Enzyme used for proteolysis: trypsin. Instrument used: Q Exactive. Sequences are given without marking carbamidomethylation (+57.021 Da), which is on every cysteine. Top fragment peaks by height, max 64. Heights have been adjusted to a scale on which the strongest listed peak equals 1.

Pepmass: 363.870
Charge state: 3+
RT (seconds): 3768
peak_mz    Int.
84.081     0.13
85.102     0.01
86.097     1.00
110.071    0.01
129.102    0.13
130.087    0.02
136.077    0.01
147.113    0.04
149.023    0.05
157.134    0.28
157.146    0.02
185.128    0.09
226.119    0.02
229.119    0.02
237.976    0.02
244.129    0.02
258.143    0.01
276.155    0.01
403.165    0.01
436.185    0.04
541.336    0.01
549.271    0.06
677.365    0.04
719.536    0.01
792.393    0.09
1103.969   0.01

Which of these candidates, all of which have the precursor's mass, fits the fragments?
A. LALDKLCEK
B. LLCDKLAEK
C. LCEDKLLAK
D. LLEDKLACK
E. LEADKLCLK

Pick A, LALDKLCEK. How many b and y ions match? 8 for A, 2 for B, 2 for C, 1 for D and 1 for E.

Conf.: secure, 99%
Annotation: immonium K-NH3 = 84.081 | immonium L/I = 86.097 | y1-H2O = 129.102 | y1-NH3 = 130.087 | y1 = 147.113 | a2 = 157.134 | b2 = 185.128 | int(LD) = 229.119 | int(DK) = 244.129 | y2-H2O = 258.143 | y2 = 276.155 | int(LCE) = 403.165 | y3 = 436.185 | b5 = 541.336 | y4 = 549.271 | y5 = 677.365 | y6 = 792.393